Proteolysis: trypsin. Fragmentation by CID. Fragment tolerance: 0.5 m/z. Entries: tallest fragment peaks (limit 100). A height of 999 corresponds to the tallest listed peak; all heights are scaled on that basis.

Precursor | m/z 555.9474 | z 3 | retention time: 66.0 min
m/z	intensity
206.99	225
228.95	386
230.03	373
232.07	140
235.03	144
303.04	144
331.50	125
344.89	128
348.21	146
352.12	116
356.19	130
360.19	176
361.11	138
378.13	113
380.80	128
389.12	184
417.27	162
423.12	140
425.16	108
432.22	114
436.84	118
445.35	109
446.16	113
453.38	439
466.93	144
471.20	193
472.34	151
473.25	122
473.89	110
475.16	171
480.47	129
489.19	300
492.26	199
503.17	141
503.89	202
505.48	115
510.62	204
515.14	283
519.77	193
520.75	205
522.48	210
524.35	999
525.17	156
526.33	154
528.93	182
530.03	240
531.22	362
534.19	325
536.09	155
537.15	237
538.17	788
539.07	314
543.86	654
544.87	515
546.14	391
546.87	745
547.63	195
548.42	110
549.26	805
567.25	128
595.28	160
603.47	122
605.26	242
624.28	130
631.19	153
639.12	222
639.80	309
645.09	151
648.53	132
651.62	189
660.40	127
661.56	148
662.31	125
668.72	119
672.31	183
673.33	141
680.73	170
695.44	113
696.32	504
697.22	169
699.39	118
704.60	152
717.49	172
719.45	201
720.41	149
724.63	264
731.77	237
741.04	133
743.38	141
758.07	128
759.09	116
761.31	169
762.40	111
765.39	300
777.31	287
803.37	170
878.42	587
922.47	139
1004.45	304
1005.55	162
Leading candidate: FASEVAGVQDLGM[+15.9949]LGR 99%
PTMs: oxidation on M13 | Molecular formula: C71H116N20O24S | Monoisotopic mass: 1664.8192 Da | Intensity explained: 17% | Measured neutral mass: 1664.820 Da | Order not shown by the fragments: F1-V5, G7-V8, D10-L11, M13-L14, G15-R16
Matched peaks: 549.26: y5 | 453.38: y8++ | 531.22: y10++ or y5-H2O | 534.19: b5 | 1004.45: y9 or b10 | 777.31: y7 | 605.26: b6 | 492.26: y4 | 475.16: y4-NH3 | 761.31: b8 | 232.07: y2 | 662.31: y6 or b7 | 445.35: b9++